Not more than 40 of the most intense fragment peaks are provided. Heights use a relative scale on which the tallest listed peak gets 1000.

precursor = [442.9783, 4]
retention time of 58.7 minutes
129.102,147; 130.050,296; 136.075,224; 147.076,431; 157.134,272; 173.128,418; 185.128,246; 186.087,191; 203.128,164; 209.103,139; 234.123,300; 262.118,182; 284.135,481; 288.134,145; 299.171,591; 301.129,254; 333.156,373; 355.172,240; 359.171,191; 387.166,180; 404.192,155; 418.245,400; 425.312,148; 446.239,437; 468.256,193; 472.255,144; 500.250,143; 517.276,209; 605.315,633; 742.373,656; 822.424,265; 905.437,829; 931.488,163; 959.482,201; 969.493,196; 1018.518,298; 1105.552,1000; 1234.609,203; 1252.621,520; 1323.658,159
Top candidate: LANFAFSIYHHLAHQ
Estimated probability: 0.99
Chemical formula: C84H117N23O20 | Precursor mass error: -0.2 ppm | Protein's organism: Bos taurus | Observed mass: 1767.884 Da | Residues the ladder does not order: L1-A2
Annotated peaks: y9 (1105.55), y7 (905.44), y6 (742.37), y5 (605.32), b3 (299.17), y10 (1252.62), y2 (284.14), b4 (446.24), y1 (147.08), a4 (418.25), int(ANF) (333.16), int(NF-CO) (234.12), y8 (1018.52), y1-NH3 (130.05), a2 (157.13), int(YH) (301.13), b2 (185.13), y3 (355.17), immonium Y (136.08), b5 (517.28), y10-H2O (1234.61), y4 (468.26), int(AN) (186.09), int(NF) (262.12), y11 (1323.66), int(ANFA) (404.19), b5-NH3 (500.25), int(AH) (209.10)

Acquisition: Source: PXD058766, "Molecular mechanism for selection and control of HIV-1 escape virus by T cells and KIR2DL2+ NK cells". Species listed for the study: Homo sapiens and Human immunodeficiency virus 1. The sample: strain: CD4.221-C*12:02; material: B lymphoblastoid cells; treatment: HIV-1 NL4-3 PolV472A infection; genotype: virus Pol V472A mutant; time: 3 days post infection; extract: HLA class I peptides (W6/32 immunoprecipitation); fraction: even fraction pool. Prep note: protease digestion skipped. Mass spectrometer: Q Exactive HF.